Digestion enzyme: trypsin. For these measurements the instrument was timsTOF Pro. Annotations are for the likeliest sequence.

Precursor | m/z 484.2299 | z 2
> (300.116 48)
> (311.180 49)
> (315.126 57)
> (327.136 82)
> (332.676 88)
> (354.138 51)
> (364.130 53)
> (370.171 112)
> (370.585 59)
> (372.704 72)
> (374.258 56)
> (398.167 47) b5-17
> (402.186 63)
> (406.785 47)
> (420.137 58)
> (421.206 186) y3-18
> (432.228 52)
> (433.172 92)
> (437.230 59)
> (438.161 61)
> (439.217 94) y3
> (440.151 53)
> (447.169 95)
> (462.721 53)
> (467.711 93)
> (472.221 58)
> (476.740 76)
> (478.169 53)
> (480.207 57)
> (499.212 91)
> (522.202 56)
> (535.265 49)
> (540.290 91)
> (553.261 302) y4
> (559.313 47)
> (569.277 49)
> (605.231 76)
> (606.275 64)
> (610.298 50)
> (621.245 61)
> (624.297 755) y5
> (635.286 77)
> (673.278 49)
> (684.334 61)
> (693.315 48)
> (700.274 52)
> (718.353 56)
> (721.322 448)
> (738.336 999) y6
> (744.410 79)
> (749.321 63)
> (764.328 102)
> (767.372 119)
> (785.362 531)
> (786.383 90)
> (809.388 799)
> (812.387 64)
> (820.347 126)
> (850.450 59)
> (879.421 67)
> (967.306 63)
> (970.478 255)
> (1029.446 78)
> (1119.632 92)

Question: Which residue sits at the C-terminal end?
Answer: Lysine, i.e. K.

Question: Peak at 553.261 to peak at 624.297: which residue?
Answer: Delta = 71.036; match: alanine (A) (residue mass 71.037).

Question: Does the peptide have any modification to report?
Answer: No reportable modification.

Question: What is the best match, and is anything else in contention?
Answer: SAANANEYK
Reliability: 99%

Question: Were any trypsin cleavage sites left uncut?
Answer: Zero.